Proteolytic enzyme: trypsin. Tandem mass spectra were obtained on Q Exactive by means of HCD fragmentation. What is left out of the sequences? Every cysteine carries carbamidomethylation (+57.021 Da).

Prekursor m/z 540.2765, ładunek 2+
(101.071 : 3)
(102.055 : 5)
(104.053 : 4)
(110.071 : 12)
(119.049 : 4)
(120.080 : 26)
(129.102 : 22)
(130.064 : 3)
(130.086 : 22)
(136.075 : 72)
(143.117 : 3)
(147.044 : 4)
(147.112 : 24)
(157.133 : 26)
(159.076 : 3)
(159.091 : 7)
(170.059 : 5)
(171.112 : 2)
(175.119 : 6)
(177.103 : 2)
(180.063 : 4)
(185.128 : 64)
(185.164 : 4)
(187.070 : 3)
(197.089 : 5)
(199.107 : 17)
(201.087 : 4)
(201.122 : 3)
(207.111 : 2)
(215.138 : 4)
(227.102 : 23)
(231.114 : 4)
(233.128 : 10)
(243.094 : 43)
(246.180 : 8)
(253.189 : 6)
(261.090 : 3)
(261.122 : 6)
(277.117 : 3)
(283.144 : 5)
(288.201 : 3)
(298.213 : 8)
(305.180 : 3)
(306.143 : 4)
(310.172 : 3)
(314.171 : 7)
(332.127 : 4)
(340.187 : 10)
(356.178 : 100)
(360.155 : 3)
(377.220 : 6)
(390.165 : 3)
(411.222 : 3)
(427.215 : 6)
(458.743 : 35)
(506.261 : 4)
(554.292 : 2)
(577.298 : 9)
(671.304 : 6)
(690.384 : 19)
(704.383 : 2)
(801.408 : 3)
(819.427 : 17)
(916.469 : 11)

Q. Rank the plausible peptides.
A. YPELAEMVK
Assignment confidence: near certain

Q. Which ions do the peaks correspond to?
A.
* 102.055 = Imm-E
* 104.053 = Imm-M
* 129.102 = y1-H2O
* 130.086 = y1-NH3
* 136.075 = Imm-Y
* 147.112 = y1
* 233.128 = a2
* 246.180 = y2
* 261.122 = b2
* 314.171 = int(ELA)
* 332.127 = int(AEM)
* 340.187 = int(PEL)
* 360.155 = int(EMV)
* 377.220 = y3
* 390.165 = b3
* 411.222 = int(PELA)
* 458.743 = y8²⁺
* 506.261 = y4
* 577.298 = y5
* 671.304 = int(PELAEM)
* 690.384 = y6
* 801.408 = y7-H2O
* 819.427 = y7
* 916.469 = y8